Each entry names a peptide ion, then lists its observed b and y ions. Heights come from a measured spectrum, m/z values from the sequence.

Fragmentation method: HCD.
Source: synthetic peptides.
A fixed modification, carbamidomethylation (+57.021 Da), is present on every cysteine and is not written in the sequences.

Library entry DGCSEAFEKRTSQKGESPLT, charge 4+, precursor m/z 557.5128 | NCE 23
703.329 : 100 b19 3+
120.066 : 44 y1
685.665 : 24 y18 3+
632.322 : 19 y17 3+
665.634 : 11 b18 3+
333.086 : 8 b3
173.056 : 5 b2
546.277 : 4 y5
704.672 : 3 y19 3+

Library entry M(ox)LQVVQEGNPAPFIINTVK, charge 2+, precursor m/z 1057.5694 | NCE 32
389.185 : 100 b3
1099.651 : 73 y10
931.561 : 64 y8
488.254 : 53 b4
1270.715 : 31 y12
574.356 : 31 y5
261.127 : 30 b2
461.272 : 29 y4
1626.885 : 21 y15
587.322 : 21 b5
1399.758 : 19 y13
1527.817 : 19 y14
687.440 : 13 y6
1213.694 : 10 y11
147.113 : 9 y1
844.423 : 8 b7
347.229 : 7 y3
246.181 : 5 y2
1015.488 : 5 b9
1002.598 : 4 y9
715.381 : 3 b6

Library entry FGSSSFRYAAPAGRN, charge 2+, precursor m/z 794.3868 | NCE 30
728.360 : 100 b14 2+
1074.500 : 84 b10
514.273 : 77 y5
133.061 : 77 y1
819.411 : 63 y8
656.347 : 45 y7
585.310 : 34 y6
769.363 : 31 b7
1003.463 : 26 b9
205.097 : 16 b2
1242.590 : 14 b12
561.794 : 13 y10 2+
605.310 : 12 y11 2+
346.183 : 9 y3

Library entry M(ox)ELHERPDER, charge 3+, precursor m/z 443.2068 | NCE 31
304.162 : 100 y2
469.726 : 81 y7 2+
526.268 : 56 y8 2+
401.196 : 28 y6 2+
590.789 : 24 y9 2+
175.119 : 17 y1
516.241 : 13 y4
336.675 : 11 y5 2+
277.085 : 8 b2
390.169 : 6 b3
258.624 : 3 y4 2+
512.729 : 3 b8 2+
419.188 : 2 y3
672.342 : 1 y5
406.690 : 1 b6 2+
577.251 : 1 b9 2+
801.385 : 1 y6

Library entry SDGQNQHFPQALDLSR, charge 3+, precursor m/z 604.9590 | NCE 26
805.905 : 100 y14 2+
674.383 : 55 y6
713.365 : 55 y12 2+
603.346 : 54 y5
490.262 : 46 y4
899.495 : 42 y8
450.251 : 41 y8 2+
203.066 : 32 b2
592.315 : 22 y10 2+
375.235 : 20 y3
914.375 : 20 b8
605.765 : 16 b11 2+
802.442 : 15 y7
570.247 : 14 b10 2+
863.419 : 13 y15 2+
767.307 : 9 b7
656.344 : 6 y11 2+
523.785 : 5 y9 2+
302.177 : 4 y5 2+
388.146 : 3 b4
260.088 : 3 b3
262.151 : 3 y2
506.218 : 3 b9 2+
777.395 : 3 y13 2+
175.119 : 3 y1